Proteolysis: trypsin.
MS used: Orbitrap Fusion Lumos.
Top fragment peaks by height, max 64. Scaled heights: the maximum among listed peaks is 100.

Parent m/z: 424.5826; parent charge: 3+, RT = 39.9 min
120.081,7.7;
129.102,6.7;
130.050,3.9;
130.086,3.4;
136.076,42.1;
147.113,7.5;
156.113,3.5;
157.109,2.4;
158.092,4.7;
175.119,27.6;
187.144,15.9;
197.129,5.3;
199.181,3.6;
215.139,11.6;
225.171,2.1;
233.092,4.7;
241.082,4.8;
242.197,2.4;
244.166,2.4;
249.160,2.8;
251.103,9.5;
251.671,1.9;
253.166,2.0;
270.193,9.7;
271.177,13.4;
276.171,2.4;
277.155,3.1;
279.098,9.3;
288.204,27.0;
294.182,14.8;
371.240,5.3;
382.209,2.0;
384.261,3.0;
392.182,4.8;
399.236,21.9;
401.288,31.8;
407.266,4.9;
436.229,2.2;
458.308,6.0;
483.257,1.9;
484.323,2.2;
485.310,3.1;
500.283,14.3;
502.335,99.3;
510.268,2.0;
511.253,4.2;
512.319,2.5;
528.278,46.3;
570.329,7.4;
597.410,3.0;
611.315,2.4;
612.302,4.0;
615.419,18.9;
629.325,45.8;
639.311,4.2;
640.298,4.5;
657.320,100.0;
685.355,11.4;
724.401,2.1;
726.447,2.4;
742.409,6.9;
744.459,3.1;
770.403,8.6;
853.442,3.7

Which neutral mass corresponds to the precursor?
1270.726 Da, from (m/z − 1.00728) × 3.

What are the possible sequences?
ELREEINKLK
Estimated confidence: firm

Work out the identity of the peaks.
y1-H2O 129.102; y1-NH3 130.086; y1 147.113; a2 215.139; internal-LR-CO 242.197; y4++ 251.671; internal-LR 270.193; a3 371.240; b3-NH3 382.209; b3 399.236; y4-H2O 484.323; y4-NH3 485.310; a4 500.283; y4 502.335; b4-H2O 510.268; b4-NH3 511.253; b4 528.278; y5 615.419; a5 629.325; b5-H2O 639.311; b5-NH3 640.298; b5 657.320; y6-H2O 726.447; a6 742.409; y6 744.459; b6 770.403

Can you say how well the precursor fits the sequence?
Calc. m/z 424.5821, error +1.2 ppm.

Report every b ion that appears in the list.
b3, b4, b5 and b6.